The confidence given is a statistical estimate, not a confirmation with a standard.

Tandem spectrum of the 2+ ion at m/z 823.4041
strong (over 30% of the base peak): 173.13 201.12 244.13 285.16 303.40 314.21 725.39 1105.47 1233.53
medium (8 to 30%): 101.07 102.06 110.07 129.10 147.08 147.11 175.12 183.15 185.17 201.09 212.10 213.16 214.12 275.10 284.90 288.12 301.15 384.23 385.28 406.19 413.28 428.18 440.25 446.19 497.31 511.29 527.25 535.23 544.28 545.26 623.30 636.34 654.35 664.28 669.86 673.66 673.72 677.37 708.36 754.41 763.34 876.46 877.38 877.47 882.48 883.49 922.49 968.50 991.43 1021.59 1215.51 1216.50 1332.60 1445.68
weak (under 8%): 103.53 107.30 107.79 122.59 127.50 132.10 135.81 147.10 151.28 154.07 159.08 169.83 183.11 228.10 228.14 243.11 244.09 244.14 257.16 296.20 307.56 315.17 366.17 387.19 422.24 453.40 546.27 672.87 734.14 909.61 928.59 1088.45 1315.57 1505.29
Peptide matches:
* TVLVQNNNVEEAC(+57.02)R (high)
Modifications: carbamidomethylation on C13
Molecular formula: C66H112N22O25S
Explained intensity: 38%
From protein: Mitochondrial ribosomal protein S21, isoform A (mRpS21, Q8I0J3)
Position in protein: 10-23
Protein's organism: Drosophila melanogaster
Order not shown by the fragments: T1-V2, A12-C13
Annotated peaks:
m/z 101.07: immonium Q
m/z 102.06: immonium E
m/z 173.13: a2
m/z 175.12: y1
m/z 183.11: b2-H2O
m/z 201.12: b2
m/z 296.20: b3-H2O
m/z 314.21: b3
m/z 385.28: a4
m/z 406.19: y3
m/z 413.28: b4
m/z 535.23: y4
m/z 664.28: y5
m/z 763.34: y6
m/z 877.38: y7
m/z 991.43: y8
m/z 1088.45: y9-NH3
m/z 1105.47: y9
m/z 1216.50: y10-NH3
m/z 1233.53: y10
m/z 1315.57: y11-NH3
m/z 1332.60: y11
m/z 1445.68: y12

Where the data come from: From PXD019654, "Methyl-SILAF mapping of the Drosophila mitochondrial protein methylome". Sample: Drosophila melanogaster. Peptides were generated by digestion with trypsin. Fragmented by HCD.